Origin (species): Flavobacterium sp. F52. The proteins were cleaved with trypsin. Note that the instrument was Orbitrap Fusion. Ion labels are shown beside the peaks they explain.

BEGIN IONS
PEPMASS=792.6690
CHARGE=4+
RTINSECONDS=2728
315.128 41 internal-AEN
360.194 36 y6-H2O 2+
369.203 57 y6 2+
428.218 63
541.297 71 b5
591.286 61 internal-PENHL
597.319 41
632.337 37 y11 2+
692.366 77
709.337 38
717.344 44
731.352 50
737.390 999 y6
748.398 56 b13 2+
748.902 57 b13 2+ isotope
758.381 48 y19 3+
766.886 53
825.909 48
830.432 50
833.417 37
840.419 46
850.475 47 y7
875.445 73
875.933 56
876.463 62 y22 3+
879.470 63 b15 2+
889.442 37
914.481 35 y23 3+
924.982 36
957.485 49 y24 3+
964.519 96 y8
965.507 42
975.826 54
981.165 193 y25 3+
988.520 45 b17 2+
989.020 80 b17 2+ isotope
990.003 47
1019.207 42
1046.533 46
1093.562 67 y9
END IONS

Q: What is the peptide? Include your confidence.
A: LIAENLIQELDKDYVFAVENIPENHLK
Reliability: 99%
Competing matches: none close

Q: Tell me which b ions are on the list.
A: b5, b13, b15 and b17.

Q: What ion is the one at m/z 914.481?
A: At m/z 914.481: y23 3+, corresponding to the last 23 residues (NLIQELDKDYVFAVENIPENHLK), charge 3+.

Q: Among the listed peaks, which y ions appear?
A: y6, y7, y8, y9, y11, y19, y22, y23, y24 and y25.

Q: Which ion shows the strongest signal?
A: The peak at m/z 737.390 is y6: the last 6 residues (PENHLK), charge 1+.